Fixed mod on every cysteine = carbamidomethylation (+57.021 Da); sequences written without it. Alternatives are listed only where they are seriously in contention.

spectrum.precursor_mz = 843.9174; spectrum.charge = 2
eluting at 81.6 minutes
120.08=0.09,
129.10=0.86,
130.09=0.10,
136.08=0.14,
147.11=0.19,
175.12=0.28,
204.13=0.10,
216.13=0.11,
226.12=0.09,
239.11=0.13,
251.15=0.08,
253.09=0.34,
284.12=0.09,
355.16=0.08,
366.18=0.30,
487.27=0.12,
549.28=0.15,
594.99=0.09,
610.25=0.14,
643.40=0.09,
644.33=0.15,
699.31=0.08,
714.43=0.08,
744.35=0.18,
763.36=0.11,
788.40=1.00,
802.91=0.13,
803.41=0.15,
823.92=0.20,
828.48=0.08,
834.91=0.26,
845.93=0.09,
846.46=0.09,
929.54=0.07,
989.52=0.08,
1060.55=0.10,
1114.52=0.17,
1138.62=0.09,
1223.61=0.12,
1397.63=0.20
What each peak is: y(1)+ (175.12); y(7)+ (643.40); y(8)+ (714.43); y(10)+ (989.52); y(11)+ (1060.55); b(4)-H2O+ (366.18); b(6)-NH3+ (610.25); precursor-H2O++ (834.91)
Ranked matches: {"QGPTNEAQM(ox)AAAAALAR": "90%"}
Formula: C68H115N23O25S | Mass error: +2.8 ppm | Bond coverage: 5 of 16 | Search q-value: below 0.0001 | Source protein: UBX domain-containing protein 6 (UBXN6, Q9BZV1) | Protein's organism: Homo sapiens | Stretches of unproven order: Q1-E6, Q8-M9, A11-A16

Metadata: Source organism: Homo sapiens. Sample conditions: strain: SUM159; material: cancer cells; resistance: MZ1-resistant; extract: total proteome. The proteins had been digested by trypsin. Precursors were fragmented using HCD.